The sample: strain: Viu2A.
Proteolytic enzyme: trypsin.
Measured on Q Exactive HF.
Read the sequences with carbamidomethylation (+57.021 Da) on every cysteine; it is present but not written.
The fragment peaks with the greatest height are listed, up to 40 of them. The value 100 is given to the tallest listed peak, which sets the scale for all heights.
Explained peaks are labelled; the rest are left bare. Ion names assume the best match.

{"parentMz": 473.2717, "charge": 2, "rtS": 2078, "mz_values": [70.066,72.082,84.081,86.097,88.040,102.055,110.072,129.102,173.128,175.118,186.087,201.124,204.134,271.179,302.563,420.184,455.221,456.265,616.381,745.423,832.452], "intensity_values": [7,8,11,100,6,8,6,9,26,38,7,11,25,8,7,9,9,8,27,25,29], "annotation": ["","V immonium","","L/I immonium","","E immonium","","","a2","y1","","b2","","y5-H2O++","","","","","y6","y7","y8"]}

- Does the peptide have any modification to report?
  No.

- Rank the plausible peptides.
  ISEGATLVR
Certainty: 0.99
Lower-ranked matches: none

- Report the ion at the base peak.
  Ion L/I immonium is the peak at m/z 86.097: the immonium ion of leucine or isoleucine.

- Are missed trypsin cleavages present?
  None were missed.

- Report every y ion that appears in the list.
  y1, y6, y7 and y8.